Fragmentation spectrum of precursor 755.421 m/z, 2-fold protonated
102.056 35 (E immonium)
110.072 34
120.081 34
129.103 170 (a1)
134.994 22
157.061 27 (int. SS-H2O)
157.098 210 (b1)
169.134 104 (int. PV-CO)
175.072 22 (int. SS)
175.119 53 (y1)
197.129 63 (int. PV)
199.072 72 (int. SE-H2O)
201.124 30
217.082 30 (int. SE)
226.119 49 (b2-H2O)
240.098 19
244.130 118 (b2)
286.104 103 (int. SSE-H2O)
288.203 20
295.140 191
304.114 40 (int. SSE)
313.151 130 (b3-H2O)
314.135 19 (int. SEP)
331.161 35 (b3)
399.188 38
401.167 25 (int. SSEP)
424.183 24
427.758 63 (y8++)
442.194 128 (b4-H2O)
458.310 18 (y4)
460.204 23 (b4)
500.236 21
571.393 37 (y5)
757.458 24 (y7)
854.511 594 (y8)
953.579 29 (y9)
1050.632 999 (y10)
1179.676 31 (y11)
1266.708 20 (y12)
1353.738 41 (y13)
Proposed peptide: [Carbamyl]-ISSEPVPGEIIAVR (confidence 99%)
Elemental formula: C66H112N18O22
Matched intensity: 88%
Protein: Lethal(3)malignant brain tumor-like protein 2 (L3MBTL2, Q969R5)
Location: 660-673
Order taken from the database: G8-E9, I11-V13

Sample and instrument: Taxon: Homo sapiens. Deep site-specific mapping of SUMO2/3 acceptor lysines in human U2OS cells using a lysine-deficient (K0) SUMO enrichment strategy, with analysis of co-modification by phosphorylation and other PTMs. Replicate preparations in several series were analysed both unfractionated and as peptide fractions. Sample details: strain: U2OS; material: cells; method: Q Exactive HF. Proteolysis: trypsin. The spectra were recorded with HCD fragmentation.